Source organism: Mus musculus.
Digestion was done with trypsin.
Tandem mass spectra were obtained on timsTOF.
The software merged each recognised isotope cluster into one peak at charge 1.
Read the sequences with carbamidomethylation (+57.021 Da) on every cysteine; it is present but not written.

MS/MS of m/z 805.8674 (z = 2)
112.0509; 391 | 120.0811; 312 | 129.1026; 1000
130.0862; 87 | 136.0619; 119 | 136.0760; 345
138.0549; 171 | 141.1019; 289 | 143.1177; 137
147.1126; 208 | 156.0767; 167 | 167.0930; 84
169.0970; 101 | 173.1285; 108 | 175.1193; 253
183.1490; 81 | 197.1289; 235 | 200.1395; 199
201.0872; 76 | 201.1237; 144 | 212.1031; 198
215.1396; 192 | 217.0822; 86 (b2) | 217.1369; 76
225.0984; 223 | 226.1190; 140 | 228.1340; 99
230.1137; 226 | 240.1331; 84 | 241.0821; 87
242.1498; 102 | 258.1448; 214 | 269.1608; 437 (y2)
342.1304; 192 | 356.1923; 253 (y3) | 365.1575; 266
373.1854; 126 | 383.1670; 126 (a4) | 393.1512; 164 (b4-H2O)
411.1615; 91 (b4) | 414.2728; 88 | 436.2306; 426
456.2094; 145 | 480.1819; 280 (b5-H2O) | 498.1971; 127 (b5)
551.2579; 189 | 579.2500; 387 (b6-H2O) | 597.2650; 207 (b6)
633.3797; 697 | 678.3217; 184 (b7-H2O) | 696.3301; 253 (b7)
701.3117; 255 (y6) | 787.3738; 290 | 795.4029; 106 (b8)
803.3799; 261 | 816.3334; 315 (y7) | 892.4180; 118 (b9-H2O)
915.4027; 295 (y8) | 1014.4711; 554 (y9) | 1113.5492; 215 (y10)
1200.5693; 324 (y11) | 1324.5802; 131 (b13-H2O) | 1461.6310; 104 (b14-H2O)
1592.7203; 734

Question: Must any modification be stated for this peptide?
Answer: The answer is no.

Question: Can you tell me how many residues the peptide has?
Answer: It has 15 residues.

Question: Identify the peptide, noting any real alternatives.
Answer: ESGHSVVVDSEESHL
Certainty: almost certain

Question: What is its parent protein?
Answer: Transport and Golgi organization protein 1 homolog (Mia3, Q8BI84), residues 781 to 795.